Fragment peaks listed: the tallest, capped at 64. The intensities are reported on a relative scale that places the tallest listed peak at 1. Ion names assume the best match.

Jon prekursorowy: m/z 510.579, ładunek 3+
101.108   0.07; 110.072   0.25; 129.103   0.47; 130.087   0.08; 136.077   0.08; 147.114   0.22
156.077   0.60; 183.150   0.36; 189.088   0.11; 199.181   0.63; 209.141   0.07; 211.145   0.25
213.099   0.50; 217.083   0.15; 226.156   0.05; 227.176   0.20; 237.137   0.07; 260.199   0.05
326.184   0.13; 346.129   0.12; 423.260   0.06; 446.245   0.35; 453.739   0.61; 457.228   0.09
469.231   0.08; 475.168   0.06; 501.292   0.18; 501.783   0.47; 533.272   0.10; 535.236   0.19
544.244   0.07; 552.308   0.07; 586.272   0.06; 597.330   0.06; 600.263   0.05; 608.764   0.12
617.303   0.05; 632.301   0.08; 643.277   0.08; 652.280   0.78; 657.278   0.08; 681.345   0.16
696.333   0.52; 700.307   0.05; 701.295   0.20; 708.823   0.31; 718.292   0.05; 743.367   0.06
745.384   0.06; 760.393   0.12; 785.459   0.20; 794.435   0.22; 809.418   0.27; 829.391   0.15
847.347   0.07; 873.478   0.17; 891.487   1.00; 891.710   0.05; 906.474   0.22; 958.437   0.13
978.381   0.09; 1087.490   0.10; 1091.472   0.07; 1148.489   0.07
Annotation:
- 156.077: y_1
- 213.099: y_2
- 326.184: y_3
- 457.228: y_4
- 586.272: y_5
- 701.295: y_6
- 829.391: y_7
- 958.437: y_8
- 544.244: y_9^2
- 608.764: y_10^2
- 652.280: y_11^2
- 708.823: y_12^2
- 227.176: b_2
- 535.236: y_9-H2O^2
- 643.277: y_11-H2O^2
- 700.307: y_12-NH3^2
- 199.181: a_2
- 346.129: int SEE
- 475.168: int SEEE
- 101.108: immonium K
- 110.072: immonium H
Sequences that fit:
1. ILSEEEKDEMIGH (prob. 99%)
Elemental formula: C64H104N16O25S
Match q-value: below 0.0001
Protein match: Methyl coenzyme M reductase, component A2 (atwA, Q6LZK7)
Organism: Methanococcus maripaludis
Likely interfering peptide: IPIYQETR/2 at m/z 510.28, with b_2 211.145, y_4 533.272, y_5 696.333, y_6 809.418, y_7 906.474

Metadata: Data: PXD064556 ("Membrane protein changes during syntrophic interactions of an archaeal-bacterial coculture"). Organisms in this study: Nitratidesulfovibrio vulgaris str. Hildenborough and Methanococcus maripaludis S2. Sample details: material: whole cells; medium: CCMA medium, anaerobic, 37 °C; time: stationary phase. The peptides come from proteins digested with trypsin. Instrument: Orbitrap Exploris 480, HCD.